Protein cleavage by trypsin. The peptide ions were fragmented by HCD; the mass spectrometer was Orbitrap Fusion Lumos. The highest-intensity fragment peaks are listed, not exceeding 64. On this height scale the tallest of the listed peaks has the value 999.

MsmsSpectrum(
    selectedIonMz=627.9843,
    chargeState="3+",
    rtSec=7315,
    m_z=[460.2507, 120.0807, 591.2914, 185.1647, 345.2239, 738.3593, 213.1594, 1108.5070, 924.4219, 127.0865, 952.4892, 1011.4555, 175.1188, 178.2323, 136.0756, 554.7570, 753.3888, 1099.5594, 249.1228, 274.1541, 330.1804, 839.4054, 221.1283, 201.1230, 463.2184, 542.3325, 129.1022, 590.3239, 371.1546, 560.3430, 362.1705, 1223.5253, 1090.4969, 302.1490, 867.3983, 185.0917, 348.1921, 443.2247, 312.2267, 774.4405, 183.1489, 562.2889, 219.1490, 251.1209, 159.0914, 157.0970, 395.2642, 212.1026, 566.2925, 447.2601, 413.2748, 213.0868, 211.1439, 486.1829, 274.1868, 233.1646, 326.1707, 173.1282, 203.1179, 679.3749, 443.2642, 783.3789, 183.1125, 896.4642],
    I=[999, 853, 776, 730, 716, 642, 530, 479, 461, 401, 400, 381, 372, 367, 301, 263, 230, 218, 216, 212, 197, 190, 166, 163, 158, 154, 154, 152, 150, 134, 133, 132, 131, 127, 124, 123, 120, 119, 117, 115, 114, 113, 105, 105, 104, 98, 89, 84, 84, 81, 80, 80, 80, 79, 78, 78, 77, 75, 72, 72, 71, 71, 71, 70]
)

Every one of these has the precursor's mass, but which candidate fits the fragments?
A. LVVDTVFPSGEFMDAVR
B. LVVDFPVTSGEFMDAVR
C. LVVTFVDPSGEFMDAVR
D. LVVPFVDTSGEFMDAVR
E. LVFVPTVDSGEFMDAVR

Choice C, LVVTFVDPSGEFMDAVR. b and y ions that find a matching peak: 14 for A, 11 for B, 17 for C, 11 for D and 10 for E.

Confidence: confident
Interpreted peaks:
mz,ion
120.08,imm. F
157.10,internal PS-CO
173.13,internal VT-CO
175.12,y1
183.11,internal VT-H2O
185.09,internal PS
185.16,a2
201.12,internal VT
213.09,internal DP
213.16,b2
221.13,internal TF-CO
249.12,internal TF
274.19,y2
312.23,b3
330.18,internal VTF-H2O
345.22,y3
348.19,internal VTF
362.17,internal FVD
371.15,internal PSGE
395.26,b4-H2O
413.27,b4
443.22,y4-NH3
447.26,internal VVTF
460.25,y4
463.22,internal TFVD
542.33,b5-H2O
554.76,y10 2+
560.34,b5
591.29,y5
738.36,y6
774.44,b7
867.40,y7
924.42,y8
1011.46,y9
1090.50,y10-H2O
1108.51,y10
1223.53,y11